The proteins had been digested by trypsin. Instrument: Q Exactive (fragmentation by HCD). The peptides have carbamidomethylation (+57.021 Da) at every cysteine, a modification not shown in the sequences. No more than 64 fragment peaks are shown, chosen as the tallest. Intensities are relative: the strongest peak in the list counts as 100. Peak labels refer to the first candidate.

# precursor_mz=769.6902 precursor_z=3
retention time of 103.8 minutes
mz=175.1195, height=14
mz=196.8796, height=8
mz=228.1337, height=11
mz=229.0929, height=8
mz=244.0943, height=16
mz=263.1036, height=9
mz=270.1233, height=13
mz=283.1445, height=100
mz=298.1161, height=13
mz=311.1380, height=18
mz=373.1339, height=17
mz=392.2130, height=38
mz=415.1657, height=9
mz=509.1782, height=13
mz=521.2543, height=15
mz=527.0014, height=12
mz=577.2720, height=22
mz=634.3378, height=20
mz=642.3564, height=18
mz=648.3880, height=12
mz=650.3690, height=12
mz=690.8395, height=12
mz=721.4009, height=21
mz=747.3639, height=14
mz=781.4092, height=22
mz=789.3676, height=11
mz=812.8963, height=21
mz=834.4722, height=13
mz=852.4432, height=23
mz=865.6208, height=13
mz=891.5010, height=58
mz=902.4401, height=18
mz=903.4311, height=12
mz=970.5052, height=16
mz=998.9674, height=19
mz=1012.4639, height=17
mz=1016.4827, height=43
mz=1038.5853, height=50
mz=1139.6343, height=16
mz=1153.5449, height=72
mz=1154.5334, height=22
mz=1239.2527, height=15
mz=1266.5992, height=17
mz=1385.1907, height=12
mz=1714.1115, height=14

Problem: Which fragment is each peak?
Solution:
- y(1), 175.1195
- y(6), 789.3676
- y(7), 902.4401
- y(8), 1016.4827
- y(9), 1153.5449
- y(9)^2+, 577.2720
- y(10), 1266.5992
- y(11)^2+, 690.8395
- y(12)^2+, 747.3639
- y(13)^2+, 812.8963
- y(16)^2+, 998.9674
- b(2), 311.1380
- b(9), 1154.5334
- a(2), 283.1445
- internal LN, 228.1337
- internal DQ, 244.0943
- internal FD, 263.1036
- internal DQE, 373.1339

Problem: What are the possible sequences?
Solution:
* YFDQEMLNIHNLNYYSSR (0.99)

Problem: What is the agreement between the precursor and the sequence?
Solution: A theoretical m/z of 769.6881 puts the error at +2.7 ppm.

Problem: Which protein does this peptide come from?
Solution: Dolichyl pyrophosphate Glc1Man9GlcNAc2 alpha-1,3-glucosyltransferase (Alg8, Q6P8H8), residues 84 to 101.

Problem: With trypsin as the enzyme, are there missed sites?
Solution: None were missed.